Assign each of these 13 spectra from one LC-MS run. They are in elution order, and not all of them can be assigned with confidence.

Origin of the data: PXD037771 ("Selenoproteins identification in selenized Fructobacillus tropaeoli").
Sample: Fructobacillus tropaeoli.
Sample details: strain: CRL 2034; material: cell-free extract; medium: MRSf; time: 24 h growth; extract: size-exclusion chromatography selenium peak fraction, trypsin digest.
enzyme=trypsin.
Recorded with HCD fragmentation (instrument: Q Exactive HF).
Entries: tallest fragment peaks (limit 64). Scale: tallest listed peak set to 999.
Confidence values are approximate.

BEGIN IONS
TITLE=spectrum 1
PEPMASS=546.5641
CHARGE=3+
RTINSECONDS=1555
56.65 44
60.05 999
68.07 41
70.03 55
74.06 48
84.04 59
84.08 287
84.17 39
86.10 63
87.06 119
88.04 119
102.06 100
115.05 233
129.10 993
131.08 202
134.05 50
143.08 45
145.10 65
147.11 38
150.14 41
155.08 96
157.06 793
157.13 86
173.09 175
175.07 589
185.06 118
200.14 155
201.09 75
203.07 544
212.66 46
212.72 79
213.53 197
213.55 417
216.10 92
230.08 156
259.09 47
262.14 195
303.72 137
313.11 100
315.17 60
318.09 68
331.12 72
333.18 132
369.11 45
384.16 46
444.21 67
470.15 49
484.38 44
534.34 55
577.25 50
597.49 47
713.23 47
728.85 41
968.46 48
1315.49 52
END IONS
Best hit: SDDNTAEEAKDEAKD (high)
Calculated monoisotopic mass: 1636.6700 Da
Peaks accounted for: 134.05: y1+ | 262.14: y2+ | 333.18: y3+ | 577.25: y5+ | 203.07: b2+ | 318.09: b3+ | 315.17: y3-H2O+ | 444.21: y4-H2O+ | 185.06: b2-H2O+ | 60.05: a1+ | 175.07: a2+ | 313.11: int. DNT-H2O | 331.12: int. DNT | 74.06: immonium T | 84.04: immonium E-H2O | 84.08: immonium K-NH3 | 87.06: immonium N | 88.04: immonium D | 102.06: immonium E

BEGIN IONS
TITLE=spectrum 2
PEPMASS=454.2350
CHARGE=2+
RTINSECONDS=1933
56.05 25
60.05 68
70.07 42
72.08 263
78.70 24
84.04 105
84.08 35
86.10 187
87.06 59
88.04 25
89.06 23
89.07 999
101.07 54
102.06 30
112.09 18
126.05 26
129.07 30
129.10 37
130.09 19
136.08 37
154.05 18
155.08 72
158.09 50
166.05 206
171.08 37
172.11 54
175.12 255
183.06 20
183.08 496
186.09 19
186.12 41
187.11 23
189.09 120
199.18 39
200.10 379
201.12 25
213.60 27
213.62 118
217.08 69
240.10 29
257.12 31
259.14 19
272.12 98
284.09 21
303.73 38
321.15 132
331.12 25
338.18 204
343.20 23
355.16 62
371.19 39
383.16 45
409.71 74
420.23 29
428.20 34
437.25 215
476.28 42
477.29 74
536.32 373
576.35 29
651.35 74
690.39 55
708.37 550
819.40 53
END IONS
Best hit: AQGDVVYR (very high)
Calculated monoisotopic mass: 906.4559 Da
Peaks accounted for: 175.12: y1+ | 338.18: y2+ | 437.25: y3+ | 536.32: y4+ | 651.35: y5+ | 708.37: y6+ | 200.10: b2+ | 257.12: b3+ | 158.09: y1-NH3+ | 321.15: y2-NH3+ | 420.23: y3-NH3+ | 819.40: y7-NH3+ | 409.71: y7-H2O++ | 183.08: b2-NH3+ | 240.10: b3-NH3+ | 172.11: a2+ | 186.09: int. QG | 272.12: int. GDV | 371.19: int. GDVV | 72.08: immonium V | 84.04: immonium Q-NH3 | 88.04: immonium D | 101.07: immonium Q | 112.09: immonium R-NH3 | 136.08: immonium Y

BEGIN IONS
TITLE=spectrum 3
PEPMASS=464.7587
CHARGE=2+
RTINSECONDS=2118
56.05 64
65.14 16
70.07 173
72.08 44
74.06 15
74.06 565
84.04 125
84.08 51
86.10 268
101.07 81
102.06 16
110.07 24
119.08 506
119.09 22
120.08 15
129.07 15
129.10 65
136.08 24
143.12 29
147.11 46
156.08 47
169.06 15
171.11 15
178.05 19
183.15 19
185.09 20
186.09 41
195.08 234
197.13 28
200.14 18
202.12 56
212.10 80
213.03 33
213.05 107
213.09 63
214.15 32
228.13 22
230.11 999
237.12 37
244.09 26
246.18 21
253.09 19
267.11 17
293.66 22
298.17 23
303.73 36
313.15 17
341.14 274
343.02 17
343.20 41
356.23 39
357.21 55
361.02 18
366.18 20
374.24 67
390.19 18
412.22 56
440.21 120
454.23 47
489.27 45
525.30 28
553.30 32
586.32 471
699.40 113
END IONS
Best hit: TQIPDQVK (very high)
Calculated monoisotopic mass: 927.5025 Da
Peaks accounted for: 147.11: y1+ | 246.18: y2+ | 374.24: y3+ | 489.27: y4+ | 586.32: y5+ | 293.66: y5++ | 699.40: y6+ | 230.11: b2+ | 343.20: b3+ | 129.10: y1-H2O+ | 356.23: y3-H2O+ | 357.21: y3-NH3+ | 212.10: b2-H2O+ | 213.09: b2-NH3+ | 74.06: a1+ | 202.12: a2+ | 200.14: int. QV-CO | 228.13: int. QV | 244.09: int. DQ | 341.14: int. PDQ | 440.21: int. PDQV | 454.23: int. QIPD | 70.07: immonium P | 72.08: immonium V | 84.04: immonium Q-NH3 | 84.08: immonium K-NH3 | 86.10: immonium L/I | 101.07: immonium Q

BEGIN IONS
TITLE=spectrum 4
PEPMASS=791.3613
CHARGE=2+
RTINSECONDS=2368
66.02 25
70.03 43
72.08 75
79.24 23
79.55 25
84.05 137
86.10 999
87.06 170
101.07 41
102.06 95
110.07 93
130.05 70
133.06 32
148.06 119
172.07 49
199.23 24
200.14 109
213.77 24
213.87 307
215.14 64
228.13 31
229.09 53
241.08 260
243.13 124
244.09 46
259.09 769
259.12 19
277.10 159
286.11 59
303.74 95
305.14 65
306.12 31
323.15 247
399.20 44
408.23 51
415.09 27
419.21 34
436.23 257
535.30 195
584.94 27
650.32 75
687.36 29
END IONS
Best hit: ANHLVDQEGNNIEE (high)
Calculated monoisotopic mass: 1580.7067 Da
Peaks accounted for: 148.06: y1+ | 277.10: y2+ | 323.15: b3+ | 436.23: b4+ | 535.30: b5+ | 650.32: b6+ | 130.05: y1-H2O+ | 259.09: y2-H2O+ | 305.14: b3-H2O+ | 306.12: b3-NH3+ | 419.21: b4-NH3+ | 408.23: a4+ | 172.07: int. GN | 200.14: int. NI-CO | 215.14: int. IE-CO | 228.13: int. NI | 229.09: int. NN | 243.13: int. IE | 244.09: int. DQ | 286.11: int. GNN | 399.20: int. GNNI | 72.08: immonium V | 84.05: immonium E-H2O | 86.10: immonium L/I | 87.06: immonium N | 101.07: immonium Q | 102.06: immonium E | 110.07: immonium H

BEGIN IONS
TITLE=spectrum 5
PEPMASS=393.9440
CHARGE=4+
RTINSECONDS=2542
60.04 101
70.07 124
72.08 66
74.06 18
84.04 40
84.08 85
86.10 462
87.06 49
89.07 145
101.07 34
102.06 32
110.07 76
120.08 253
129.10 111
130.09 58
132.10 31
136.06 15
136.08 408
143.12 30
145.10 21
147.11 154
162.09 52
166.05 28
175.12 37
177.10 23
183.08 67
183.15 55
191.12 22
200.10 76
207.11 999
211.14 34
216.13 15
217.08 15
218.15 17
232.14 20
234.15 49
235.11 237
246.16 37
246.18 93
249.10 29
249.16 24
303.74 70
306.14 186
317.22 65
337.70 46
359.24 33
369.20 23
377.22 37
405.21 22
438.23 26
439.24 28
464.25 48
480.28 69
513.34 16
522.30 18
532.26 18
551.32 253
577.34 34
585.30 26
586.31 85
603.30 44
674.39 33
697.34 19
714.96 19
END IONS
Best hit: AYLDEQHIAYHGR (very high)
Calculated monoisotopic mass: 1571.7481 Da
Peaks accounted for: 175.12: y1+ | 232.14: y2+ | 369.20: y3+ | 532.26: y4+ | 603.30: y5+ | 235.11: b2+ | 207.11: a2+ | 84.04: immonium E-H2O | 86.10: immonium L/I | 101.07: immonium Q | 102.06: immonium E | 110.07: immonium H | 136.08: immonium Y
Probably co-isolated: SFAYAVK, charge 2, m/z 393.21; its peaks: 147.11: y1+ | 246.18: y2+ | 306.14: b3+ | 317.22: y3+ | 480.28: y4+ | 551.32: y5+

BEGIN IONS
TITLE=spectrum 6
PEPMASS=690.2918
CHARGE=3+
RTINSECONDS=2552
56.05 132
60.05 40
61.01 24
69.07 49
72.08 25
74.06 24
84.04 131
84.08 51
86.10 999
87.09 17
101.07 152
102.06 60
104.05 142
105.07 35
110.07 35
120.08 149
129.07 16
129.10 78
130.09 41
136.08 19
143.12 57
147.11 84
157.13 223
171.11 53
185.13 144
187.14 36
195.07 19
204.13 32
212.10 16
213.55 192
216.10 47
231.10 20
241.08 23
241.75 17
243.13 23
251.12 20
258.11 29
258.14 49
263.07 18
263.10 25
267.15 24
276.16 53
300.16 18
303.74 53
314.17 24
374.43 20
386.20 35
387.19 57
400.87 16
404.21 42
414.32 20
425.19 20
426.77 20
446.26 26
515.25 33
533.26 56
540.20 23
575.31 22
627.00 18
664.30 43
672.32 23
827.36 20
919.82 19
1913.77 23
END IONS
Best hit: IGETHDGASQM[Oxidation]DFMEQEK (moderate); or IGETHDGASQMDFM[Oxidation]EQEK (very low)
The site of the modification is ambiguous.
Peaks accounted for (best match): 147.11: y1+ | 74.06: y1++ | 276.16: y2+ | 404.21: y3+ | 533.26: y4+ | 664.30: y5+ | 171.11: b2+ | 300.16: b3+ | 129.10: y1-H2O+ | 130.09: y1-NH3+ | 258.14: y2-H2O+ | 386.20: y3-H2O+ | 387.19: y3-NH3+ | 515.25: y4-H2O+ | 143.12: a2+ | 129.07: int. GA | 216.10: int. SQ | 231.10: int. ET | 258.11: int. EQ | 263.10: int. DF | 60.05: immonium S | 84.04: immonium E-H2O | 84.08: immonium K-NH3 | 86.10: immonium L/I | 101.07: immonium Q | 102.06: immonium E | 104.05: immonium M | 110.07: immonium H | 120.08: immonium F

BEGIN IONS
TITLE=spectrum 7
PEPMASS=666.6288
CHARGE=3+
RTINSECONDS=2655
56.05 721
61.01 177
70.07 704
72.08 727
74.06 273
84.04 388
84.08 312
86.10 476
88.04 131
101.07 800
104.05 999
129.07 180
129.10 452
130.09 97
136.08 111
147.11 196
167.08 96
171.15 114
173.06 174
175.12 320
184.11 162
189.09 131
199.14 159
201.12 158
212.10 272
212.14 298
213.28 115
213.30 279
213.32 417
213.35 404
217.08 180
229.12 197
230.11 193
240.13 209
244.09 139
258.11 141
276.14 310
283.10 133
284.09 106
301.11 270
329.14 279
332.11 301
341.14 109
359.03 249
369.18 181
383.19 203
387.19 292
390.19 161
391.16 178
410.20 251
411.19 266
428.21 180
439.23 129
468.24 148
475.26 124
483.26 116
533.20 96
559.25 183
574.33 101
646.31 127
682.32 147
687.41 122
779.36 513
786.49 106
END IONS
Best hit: QEAVMTQGDQMPNETYR (very high)
Calculated monoisotopic mass: 1996.8619 Da
Peaks accounted for: 175.12: y1+ | 439.23: y3+ | 682.32: y5+ | 779.36: y6+ | 390.19: y6++ | 258.11: b2+ | 329.14: b3+ | 428.21: b4+ | 559.25: b5+ | 410.20: b4-H2O+ | 411.19: b4-NH3+ | 101.07: a1+ | 230.11: a2+ | 301.11: int. QGD | 341.14: int. PNE | 70.07: immonium P | 72.08: immonium V | 74.06: immonium T | 84.04: immonium E-H2O | 88.04: immonium D | 104.05: immonium M | 136.08: immonium Y
Probably co-isolated: M[Oxidation]KDGVVLVNVSR, charge 2, m/z 666.87; its peaks: 276.14: b2+ | 391.16: b3+ | 475.26: y4+ | 574.33: y5+ | 687.41: y6+

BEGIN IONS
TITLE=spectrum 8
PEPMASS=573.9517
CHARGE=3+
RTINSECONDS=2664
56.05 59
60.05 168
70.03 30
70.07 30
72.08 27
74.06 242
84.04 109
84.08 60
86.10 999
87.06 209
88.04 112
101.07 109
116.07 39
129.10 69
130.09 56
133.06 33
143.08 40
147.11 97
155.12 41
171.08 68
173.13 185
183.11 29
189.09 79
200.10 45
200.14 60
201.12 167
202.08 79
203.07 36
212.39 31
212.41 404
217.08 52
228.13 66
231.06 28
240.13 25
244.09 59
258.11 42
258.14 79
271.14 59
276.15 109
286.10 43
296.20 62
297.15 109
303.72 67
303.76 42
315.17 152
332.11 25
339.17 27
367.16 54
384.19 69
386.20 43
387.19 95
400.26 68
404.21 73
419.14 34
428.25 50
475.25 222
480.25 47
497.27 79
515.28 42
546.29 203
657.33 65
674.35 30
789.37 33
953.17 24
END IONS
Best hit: LSNLSLSTDDQAAQEK (very high)
Calculated monoisotopic mass: 1718.8323 Da
Peaks accounted for: 147.11: y1+ | 74.06: y1++ | 276.15: y2+ | 404.21: y3+ | 475.25: y4+ | 546.29: y5+ | 674.35: y6+ | 789.37: y7+ | 201.12: b2+ | 315.17: b3+ | 428.25: b4+ | 515.28: b5+ | 129.10: y1-H2O+ | 130.09: y1-NH3+ | 258.14: y2-H2O+ | 386.20: y3-H2O+ | 387.19: y3-NH3+ | 657.33: y6-NH3+ | 183.11: b2-H2O+ | 297.15: b3-H2O+ | 497.27: b5-H2O+ | 173.13: a2+ | 400.26: a4+ | 143.08: int. AA | 171.08: int. ST-H2O | 189.09: int. ST | 200.10: int. QA | 200.14: int. NL-CO | 202.08: int. SN | 203.07: int. DD-CO | 217.08: int. TD | 228.13: int. NL | 231.06: int. DD | 244.09: int. DQ | 271.14: int. QAA | 332.11: int. TDD | 419.14: int. STDD | 60.05: immonium S | 84.04: immonium E-H2O | 84.08: immonium K-NH3 | 86.10: immonium L/I | 87.06: immonium N | 88.04: immonium D | 101.07: immonium Q

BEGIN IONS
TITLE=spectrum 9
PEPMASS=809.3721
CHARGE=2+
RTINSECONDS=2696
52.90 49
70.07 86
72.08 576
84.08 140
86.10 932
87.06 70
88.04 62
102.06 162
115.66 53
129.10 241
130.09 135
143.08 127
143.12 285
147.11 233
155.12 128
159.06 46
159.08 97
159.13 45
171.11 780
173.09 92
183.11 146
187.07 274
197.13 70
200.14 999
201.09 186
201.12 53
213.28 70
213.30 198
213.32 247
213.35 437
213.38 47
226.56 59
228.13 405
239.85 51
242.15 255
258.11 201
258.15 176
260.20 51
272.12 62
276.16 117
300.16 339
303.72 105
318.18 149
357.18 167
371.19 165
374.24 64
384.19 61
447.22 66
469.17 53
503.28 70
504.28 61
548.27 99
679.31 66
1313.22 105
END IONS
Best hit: VAAEGM[Oxidation]TYVMTEGNK picked at isotope +1 (high)
Calculated monoisotopic mass: 1615.7222 Da
Peaks accounted for: 147.11: y1+ | 318.18: y3+ | 447.22: y4+ | 548.27: y5+ | 679.31: y6+ | 171.11: b2+ | 242.15: b3+ | 371.19: b4+ | 129.10: y1-H2O+ | 130.09: y1-NH3+ | 143.12: a2+ | 258.11: int. AEG | 272.12: int. AAE | 469.17: int. GM[Oxidation]TY | 72.08: immonium V | 84.08: immonium K-NH3 | 87.06: immonium N | 102.06: immonium E

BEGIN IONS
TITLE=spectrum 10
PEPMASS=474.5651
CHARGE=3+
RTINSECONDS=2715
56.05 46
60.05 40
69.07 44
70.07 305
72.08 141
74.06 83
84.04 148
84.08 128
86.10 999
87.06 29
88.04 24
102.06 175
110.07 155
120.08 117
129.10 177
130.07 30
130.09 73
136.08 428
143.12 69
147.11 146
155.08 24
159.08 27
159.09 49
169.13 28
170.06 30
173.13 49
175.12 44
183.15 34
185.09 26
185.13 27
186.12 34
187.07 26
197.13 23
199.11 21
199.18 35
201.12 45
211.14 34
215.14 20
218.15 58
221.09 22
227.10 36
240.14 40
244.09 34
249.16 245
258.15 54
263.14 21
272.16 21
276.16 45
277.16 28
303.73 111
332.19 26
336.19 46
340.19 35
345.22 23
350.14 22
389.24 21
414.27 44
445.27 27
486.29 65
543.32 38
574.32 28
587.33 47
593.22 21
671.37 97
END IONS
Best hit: YGEENIETPIEK (very high)
Calculated monoisotopic mass: 1420.6722 Da
Peaks accounted for: 147.11: y1+ | 74.06: y1++ | 276.16: y2+ | 389.24: y3+ | 486.29: y4+ | 587.33: y5+ | 221.09: b2+ | 350.14: b3+ | 593.22: b5+ | 129.10: y1-H2O+ | 130.09: y1-NH3+ | 258.15: y2-H2O+ | 130.07: y2-NH3++ | 159.08: int. GE-CO | 183.15: int. PI-CO | 187.07: int. GE | 199.11: int. TP | 211.14: int. PI | 244.09: int. EN | 340.19: int. PIE | 70.07: immonium P | 84.04: immonium E-H2O | 84.08: immonium K-NH3 | 86.10: immonium L/I | 87.06: immonium N | 102.06: immonium E | 136.08: immonium Y

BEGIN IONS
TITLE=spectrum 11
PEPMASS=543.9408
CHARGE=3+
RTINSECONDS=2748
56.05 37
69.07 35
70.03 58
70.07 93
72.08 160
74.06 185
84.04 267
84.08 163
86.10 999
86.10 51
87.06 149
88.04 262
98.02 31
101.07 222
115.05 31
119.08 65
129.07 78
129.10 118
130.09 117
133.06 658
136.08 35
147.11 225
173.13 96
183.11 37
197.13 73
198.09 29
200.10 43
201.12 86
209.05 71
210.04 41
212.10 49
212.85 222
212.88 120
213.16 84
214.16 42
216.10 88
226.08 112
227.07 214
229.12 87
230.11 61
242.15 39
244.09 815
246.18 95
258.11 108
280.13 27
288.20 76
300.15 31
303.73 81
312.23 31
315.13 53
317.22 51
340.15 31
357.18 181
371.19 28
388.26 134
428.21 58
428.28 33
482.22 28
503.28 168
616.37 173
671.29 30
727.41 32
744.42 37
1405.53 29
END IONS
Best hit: DQIDQANTQIDAAVK (very high)
Calculated monoisotopic mass: 1628.8006 Da
Peaks accounted for: 147.11: y1+ | 74.06: y1++ | 246.18: y2+ | 317.22: y3+ | 388.26: y4+ | 503.28: y5+ | 616.37: y6+ | 744.42: y7+ | 244.09: b2+ | 357.18: b3+ | 671.29: b6+ | 129.10: y1-H2O+ | 130.09: y1-NH3+ | 226.08: b2-H2O+ | 227.07: b2-NH3+ | 340.15: b3-NH3+ | 88.04: a1+ | 216.10: a2+ | 200.10: int. QA | 201.12: int. ID-CO | 212.10: int. TQ-H2O | 214.16: int. QI-CO | 229.12: int. ID | 230.11: int. TQ | 242.15: int. QI | 258.11: int. DAA | 300.15: int. IDA | 315.13: int. DQA | 428.21: int. IDQA | 72.08: immonium V | 84.04: immonium Q-NH3 | 84.08: immonium K-NH3 | 86.10: immonium L/I | 87.06: immonium N | 101.07: immonium Q

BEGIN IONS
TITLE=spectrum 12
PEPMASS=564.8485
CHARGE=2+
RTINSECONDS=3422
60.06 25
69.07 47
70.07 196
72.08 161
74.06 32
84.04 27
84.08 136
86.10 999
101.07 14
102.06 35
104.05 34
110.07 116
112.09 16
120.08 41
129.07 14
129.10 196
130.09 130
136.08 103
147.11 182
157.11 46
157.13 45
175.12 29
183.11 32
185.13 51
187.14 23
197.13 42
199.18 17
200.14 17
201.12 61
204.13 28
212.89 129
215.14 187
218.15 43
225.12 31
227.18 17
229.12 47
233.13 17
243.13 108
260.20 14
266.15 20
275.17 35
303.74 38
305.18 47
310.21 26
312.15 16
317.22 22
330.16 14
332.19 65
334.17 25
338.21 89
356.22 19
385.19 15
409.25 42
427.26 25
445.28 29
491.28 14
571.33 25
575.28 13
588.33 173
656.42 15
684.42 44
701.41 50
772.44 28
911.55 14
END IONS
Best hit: RPFVAIIGGAK (very high)
Calculated monoisotopic mass: 1127.6815 Da
Peaks accounted for: 147.11: y1+ | 218.15: y2+ | 275.17: y3+ | 332.19: y4+ | 445.28: y5+ | 571.33: b5+ | 684.42: b6+ | 911.55: b9+ | 129.10: y1-H2O+ | 130.09: y1-NH3+ | 200.14: y2-H2O+ | 201.12: y2-NH3+ | 356.22: y8-NH3++ | 656.42: a6+ | 101.07: int. GA-CO | 129.07: int. GA | 157.13: int. AI-CO | 185.13: int. AI | 199.18: int. II-CO | 227.18: int. II | 70.07: immonium P | 72.08: immonium V | 84.08: immonium K-NH3 | 86.10: immonium L/I | 112.09: immonium R-NH3 | 120.08: immonium F

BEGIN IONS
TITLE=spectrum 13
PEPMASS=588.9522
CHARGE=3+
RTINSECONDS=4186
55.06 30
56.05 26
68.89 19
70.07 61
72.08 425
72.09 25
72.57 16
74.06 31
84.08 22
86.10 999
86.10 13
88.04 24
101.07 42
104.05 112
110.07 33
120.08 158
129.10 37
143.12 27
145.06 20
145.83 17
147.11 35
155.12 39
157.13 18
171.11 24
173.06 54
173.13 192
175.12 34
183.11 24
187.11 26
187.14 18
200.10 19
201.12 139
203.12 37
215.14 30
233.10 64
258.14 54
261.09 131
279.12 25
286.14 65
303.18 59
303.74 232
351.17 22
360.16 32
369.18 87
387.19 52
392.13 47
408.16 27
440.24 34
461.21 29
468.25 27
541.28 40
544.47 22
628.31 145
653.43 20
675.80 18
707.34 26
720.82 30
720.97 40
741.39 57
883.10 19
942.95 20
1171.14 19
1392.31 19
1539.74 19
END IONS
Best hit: DGLTVMEMFISTHGAR (very high)
Calculated monoisotopic mass: 1763.8335 Da
Peaks accounted for: 175.12: y1+ | 303.18: y3+ | 440.24: y4+ | 541.28: y5+ | 628.31: y6+ | 741.39: y7+ | 173.06: b2+ | 286.14: b3+ | 387.19: b4+ | 369.18: b4-H2O+ | 468.25: b5-H2O+ | 88.04: a1+ | 145.06: a2+ | 258.14: a3+ | 143.12: int. GL-CO | 171.11: int. GL | 173.13: int. TV-CO | 183.11: int. TV-H2O | 187.14: int. LT-CO | 201.12: int. TV | 215.14: int. LT | 233.10: int. ME-CO | 261.09: int. ME | 279.12: int. MF | 360.16: int. VME | 392.13: int. MEM | 408.16: int. EMF | 461.21: int. TVME | 72.08: immonium V | 74.06: immonium T | 86.10: immonium L/I | 104.05: immonium M | 110.07: immonium H | 120.08: immonium F